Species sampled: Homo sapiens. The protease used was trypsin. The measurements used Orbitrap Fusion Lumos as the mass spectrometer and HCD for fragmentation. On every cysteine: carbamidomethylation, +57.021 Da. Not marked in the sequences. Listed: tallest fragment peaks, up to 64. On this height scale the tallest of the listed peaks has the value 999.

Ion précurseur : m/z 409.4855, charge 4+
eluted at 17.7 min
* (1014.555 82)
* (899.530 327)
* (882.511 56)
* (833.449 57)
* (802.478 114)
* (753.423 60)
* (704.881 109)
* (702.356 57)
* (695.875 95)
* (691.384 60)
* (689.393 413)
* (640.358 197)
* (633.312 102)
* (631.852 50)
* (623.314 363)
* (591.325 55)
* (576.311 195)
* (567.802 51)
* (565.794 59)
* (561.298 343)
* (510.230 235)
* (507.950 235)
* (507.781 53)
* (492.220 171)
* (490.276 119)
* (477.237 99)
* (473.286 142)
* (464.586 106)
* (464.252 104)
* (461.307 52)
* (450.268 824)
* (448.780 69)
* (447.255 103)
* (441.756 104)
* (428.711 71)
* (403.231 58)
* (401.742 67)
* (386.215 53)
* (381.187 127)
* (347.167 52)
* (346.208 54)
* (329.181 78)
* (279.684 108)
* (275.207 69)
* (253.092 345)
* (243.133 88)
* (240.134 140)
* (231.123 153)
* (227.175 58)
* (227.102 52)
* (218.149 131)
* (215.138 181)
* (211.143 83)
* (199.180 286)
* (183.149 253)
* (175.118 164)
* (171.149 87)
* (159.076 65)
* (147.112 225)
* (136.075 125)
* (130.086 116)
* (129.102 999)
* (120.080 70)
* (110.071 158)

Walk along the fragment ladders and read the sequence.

Precursor record: m/z 409.4855 | charge 4+ | neutral mass 1633.913 Da.

Stepping through the y ions from the C-terminus, beginning from water plus a proton (19.018):
y1 147.112: +128.094 = K
y2 218.149: +71.037 = A
y3 346.208: +128.059 = Q
y4 447.255: +101.047 = T
y5 561.298: +114.043 = N
y6 689.393: +128.095 = K
y7 802.478: +113.085 = L/I
y8 899.530: +97.052 = P
y9 1014.555: +115.025 = D
Spacing between the final y ion and MH+: 620.37 = unidentified residues

b ladder, read from the N-terminal end, beginning with a proton (1.007):
b2 227.175: +226.168 = maybe L/I + L/I
b(n) 833.449: +606.274 = unidentified residues

Across the two ladders, b 227.175 to the complement of y 1014.555: 394.20 = unidentified residues

So far the sequence reads <gap 226.168><gap 394.20>DPLKNTQAK, with masses in place of the unread parts. Each L may be isoleucine.

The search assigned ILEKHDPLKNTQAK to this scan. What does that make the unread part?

226.168 = IL (calculated 226.168)
394.20 = EKH (calculated 394.196)
The whole peptide comes to 1633.915 Da, against 1633.913 measured.

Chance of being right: 0.99
Peak labels:
imm. H 110.071
y1-H2O 129.102
y1-NH3 130.086
y1 147.112
PL-CO internal 183.149
a2 199.180
PL internal 211.143
LE-CO internal 215.138
y2 218.149
b2 227.175
LE internal 243.133
HD internal 253.092
y3-NH3 329.181
y3 346.208
KHD internal 381.187
y7 2+ 401.742
y8-NH3 2+ 441.756
y4 447.255
y8 2+ 450.268
y9 2+ 507.781
y13 3+ 507.950
EKHD internal 510.230
y5 561.298
y10-NH3 2+ 567.802
y10 2+ 576.311
y11 2+ 640.358
y6 689.393
y12-H2O 2+ 695.875
y12 2+ 704.881
y7 802.478
b7 833.449
y8-NH3 882.511
y8 899.530
y9 1014.555